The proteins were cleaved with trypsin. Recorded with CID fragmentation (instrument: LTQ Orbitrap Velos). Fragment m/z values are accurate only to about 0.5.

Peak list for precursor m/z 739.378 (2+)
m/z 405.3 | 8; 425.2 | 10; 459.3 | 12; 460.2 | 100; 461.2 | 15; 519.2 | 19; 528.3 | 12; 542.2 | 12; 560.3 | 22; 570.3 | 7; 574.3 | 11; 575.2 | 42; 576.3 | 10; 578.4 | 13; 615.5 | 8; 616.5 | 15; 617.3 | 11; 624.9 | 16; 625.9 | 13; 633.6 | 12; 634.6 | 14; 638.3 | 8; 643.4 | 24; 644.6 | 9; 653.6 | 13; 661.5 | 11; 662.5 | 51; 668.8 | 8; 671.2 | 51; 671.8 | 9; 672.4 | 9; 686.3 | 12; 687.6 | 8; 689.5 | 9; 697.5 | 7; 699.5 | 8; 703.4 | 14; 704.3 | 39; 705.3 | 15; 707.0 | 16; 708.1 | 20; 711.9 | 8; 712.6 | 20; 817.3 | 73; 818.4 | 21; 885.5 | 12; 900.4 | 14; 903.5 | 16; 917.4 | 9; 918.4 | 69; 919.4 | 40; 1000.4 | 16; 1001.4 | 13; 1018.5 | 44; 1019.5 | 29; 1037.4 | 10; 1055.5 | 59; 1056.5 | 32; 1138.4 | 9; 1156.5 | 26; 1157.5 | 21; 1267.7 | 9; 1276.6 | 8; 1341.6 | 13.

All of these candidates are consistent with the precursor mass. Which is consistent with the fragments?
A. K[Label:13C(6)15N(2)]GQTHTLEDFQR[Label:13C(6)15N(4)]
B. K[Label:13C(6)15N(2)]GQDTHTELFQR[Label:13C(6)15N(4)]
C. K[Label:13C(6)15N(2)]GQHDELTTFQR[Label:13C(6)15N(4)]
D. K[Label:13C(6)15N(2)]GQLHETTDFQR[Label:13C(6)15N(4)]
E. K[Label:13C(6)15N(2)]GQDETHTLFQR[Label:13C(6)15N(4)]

A; K[Label:13C(6)15N(2)]GQTHTLEDFQR[Label:13C(6)15N(4)]. b and y ions matched to peaks: 16 for A, 6 for B, 12 for C, 8 for D and 6 for E.

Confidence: 99%
Peak assignments:
mz,ion
460.2,y3
817.3,y6
918.4,y7
1055.5,y8
671.2,y11++
1018.5,b9
575.2,y4
919.4,y7 M+1
704.3,y5
1056.5,y8 M+1
1019.5,b9 M+1
1156.5,y9
560.3,b5
1157.5,y9 M+1
818.4,y6 M+1
1000.4,b9-H2O
903.5,b8
461.2,y3 M+1
705.3,y5 M+1
900.4,y7-H2O
1341.6,y11
1001.4,b9-H2O M+1
686.3,y5-H2O
885.5,b8-H2O
528.3,y8++
542.2,b5-H2O
1037.4,y8-H2O
576.3,y4 M+1
1276.6,b11-NH3